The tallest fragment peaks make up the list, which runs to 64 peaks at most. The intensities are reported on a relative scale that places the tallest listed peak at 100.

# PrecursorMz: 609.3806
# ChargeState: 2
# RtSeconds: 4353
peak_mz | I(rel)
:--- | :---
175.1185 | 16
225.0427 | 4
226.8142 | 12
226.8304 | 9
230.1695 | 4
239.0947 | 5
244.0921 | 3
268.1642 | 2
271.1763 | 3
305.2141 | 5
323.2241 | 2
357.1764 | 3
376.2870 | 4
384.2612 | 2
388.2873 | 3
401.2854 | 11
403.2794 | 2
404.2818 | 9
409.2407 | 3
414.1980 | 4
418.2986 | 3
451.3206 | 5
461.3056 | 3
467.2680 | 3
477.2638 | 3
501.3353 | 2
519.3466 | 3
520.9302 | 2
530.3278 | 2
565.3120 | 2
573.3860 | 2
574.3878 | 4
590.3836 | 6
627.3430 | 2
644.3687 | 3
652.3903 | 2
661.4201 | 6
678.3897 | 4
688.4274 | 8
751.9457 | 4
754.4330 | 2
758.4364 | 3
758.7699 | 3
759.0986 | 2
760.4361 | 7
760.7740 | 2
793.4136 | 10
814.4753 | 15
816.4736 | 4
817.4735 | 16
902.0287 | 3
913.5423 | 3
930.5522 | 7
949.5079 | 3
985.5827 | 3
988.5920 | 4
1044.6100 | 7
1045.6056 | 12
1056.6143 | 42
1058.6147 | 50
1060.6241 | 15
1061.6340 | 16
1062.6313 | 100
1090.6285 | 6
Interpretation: (tmtpro)-VGINELLR
Conf.: 99%
Formula: C48[13C]7H97N13[15N]2O15; Precursor mass error: +0.2 ppm; Intensity explained: 23%; Bond coverage: 7 of 7; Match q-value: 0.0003; Observed mass: 1216.747 Da; Order taken from the database: none
Labelled peaks: 175.1185 y1 | 271.1763 y2-NH3 | 305.2141 tag ion | 357.1764 internal INE | 376.2870 a1 | 384.2612 y3-NH3 | 401.2854 y3 | 404.2818 b1 | 414.1980 internal GINE | 461.3056 b2 | 530.3278 y4 | 574.3878 b3 | 627.3430 y5-NH3 | 644.3687 y5 | 688.4274 b4 | 814.4753 y7 | 817.4735 b5 | 930.5522 b6

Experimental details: Protease used: trypsin. Instrument used: Orbitrap Fusion Lumos.